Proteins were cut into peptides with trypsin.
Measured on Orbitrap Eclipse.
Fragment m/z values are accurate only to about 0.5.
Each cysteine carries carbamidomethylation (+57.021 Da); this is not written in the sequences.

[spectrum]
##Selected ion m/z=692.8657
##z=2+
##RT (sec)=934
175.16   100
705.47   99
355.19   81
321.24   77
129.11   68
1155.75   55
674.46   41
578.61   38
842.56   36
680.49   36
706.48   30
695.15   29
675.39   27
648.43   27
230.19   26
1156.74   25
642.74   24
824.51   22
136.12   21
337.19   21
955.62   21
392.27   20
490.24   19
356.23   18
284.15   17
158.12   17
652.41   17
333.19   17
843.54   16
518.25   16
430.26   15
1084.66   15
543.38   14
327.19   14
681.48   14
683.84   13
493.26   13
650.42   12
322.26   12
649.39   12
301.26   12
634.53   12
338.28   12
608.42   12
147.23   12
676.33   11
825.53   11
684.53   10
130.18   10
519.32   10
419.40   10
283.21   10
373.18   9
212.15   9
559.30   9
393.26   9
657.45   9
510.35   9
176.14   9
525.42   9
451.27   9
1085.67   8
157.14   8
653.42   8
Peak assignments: 147.23 [y1]; 333.19 [y3]; 608.42 [y5]; 705.47 [y6]; 842.56 [y7]; 955.62 [y8]; 1084.66 [y9]; 1155.75 [y10]; 578.61 [y10^2]; 642.74 [y11^2]; 230.19 [b2]; 301.26 [b3]; 430.26 [b4]; 543.38 [b5]; 680.49 [b6]; 129.11 [y1-H2O]; 824.51 [y7-H2O]; 212.15 [b2-H2O]; 283.21 [b3-H2O]; 525.42 [b5-H2O]; 683.84 [precursor-H2O^2]; 681.48 [b6 iso1]; 706.48 [y6 iso1]; 843.54 [y7 iso1]; 1085.67 [y9 iso1]; 1156.74 [y10 iso1]
Leading candidate: TKAEIHPFQGEK
P(correct): 99%
Molecular formula: C62H97N17O19
Mass error: +1.6 ppm
Intensity explained: 46%
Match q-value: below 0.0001